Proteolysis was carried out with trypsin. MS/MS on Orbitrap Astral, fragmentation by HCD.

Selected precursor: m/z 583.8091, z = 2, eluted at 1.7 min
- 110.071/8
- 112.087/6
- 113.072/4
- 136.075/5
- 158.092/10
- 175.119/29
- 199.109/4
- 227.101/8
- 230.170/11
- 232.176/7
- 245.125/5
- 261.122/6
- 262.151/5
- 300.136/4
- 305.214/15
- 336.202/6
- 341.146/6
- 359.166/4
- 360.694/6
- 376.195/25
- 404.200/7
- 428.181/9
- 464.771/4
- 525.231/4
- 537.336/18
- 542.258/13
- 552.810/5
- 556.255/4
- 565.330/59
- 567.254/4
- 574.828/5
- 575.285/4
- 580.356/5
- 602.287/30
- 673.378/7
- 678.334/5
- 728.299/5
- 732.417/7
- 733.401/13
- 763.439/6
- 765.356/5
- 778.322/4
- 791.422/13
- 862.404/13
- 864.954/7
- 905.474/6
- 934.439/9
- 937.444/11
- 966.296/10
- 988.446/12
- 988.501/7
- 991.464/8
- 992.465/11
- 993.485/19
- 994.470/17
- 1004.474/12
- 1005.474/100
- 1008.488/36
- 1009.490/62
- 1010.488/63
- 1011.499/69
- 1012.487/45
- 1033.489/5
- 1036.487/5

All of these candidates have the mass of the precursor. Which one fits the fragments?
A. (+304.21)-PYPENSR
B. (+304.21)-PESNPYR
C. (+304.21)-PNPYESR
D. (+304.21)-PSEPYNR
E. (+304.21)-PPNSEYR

A, sequence (+304.21)-PYPENSR.

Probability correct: 0.98
Fragment annotation: 112.087: R-NH3 immonium | 136.075: Y immonium | 158.092: y1-NH3 | 175.119: y1 | 245.125: y2-NH3 | 262.151: y2 | 305.214: tag ion | 341.146: int. PEN | 359.166: y3-NH3 | 376.195: y3 | 537.336: a2 | 565.330: b2 | 575.285: prec-NH3++ | 602.287: y5 | 765.356: y6 | 791.422: b4 | 905.474: b5